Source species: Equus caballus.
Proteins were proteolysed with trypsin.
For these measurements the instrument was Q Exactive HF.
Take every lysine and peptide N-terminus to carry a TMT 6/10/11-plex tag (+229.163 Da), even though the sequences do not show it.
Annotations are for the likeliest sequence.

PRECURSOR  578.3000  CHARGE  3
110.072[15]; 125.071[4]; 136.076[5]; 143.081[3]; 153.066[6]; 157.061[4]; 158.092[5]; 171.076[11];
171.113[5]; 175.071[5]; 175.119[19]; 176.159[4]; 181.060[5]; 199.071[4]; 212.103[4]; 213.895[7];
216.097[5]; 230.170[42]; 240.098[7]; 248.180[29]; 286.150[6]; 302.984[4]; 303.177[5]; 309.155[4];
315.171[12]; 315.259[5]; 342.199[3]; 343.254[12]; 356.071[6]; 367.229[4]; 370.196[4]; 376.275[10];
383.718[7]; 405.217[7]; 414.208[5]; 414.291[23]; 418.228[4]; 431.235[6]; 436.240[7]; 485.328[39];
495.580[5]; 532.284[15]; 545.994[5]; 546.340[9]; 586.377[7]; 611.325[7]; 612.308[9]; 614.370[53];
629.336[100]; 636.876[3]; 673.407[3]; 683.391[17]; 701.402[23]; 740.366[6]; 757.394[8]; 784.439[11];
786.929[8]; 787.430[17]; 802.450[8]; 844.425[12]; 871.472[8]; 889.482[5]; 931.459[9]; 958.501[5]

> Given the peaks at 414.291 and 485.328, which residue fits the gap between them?
Observed difference: 71.037. Matching residue: alanine (A). Residue mass: 71.037.

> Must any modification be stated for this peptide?
Nope.

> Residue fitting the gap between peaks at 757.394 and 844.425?
Here the gap is 87.031, a match for serine (S) with its residue mass of 87.032.

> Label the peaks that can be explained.
  175.12 y1
  303.18 y2
  431.24 y3
  532.28 y4
  629.34 y5
  315.17 y5^2
  757.39 y6
  844.43 y7
  931.46 y8
  343.25 b1
  414.29 b2
  485.33 b3
  614.37 b4
  701.40 b5
  802.45 b6
  889.48 b7
  158.09 y1-17
  286.15 y2-17
  414.21 y3-17
  611.33 y5-18
  612.31 y5-17
  740.37 y6-17
  370.20 y6-18^2
  683.39 b5-18
  784.44 b6-18
  871.47 b7-18
  958.50 b8-18
  315.26 a1
  586.38 a4
  673.41 a5
  143.08 int(AA)
  157.06 int(SS-18)
  175.07 int(SS)
  216.10 int(SQ)
  230.17 cleaved tag

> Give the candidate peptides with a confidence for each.
LAAESTSSQPTQQR
Match probability: 99%

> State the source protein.
Dystrobrevin alpha (DTNA, A0A3Q2HM77), residues 471 to 484.

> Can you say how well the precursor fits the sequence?
We calculate m/z 578.3058, so the error is -9.9 ppm.

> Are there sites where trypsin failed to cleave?
Count: 0.

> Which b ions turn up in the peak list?
b1, b2, b3, b4, b5, b6 and b7.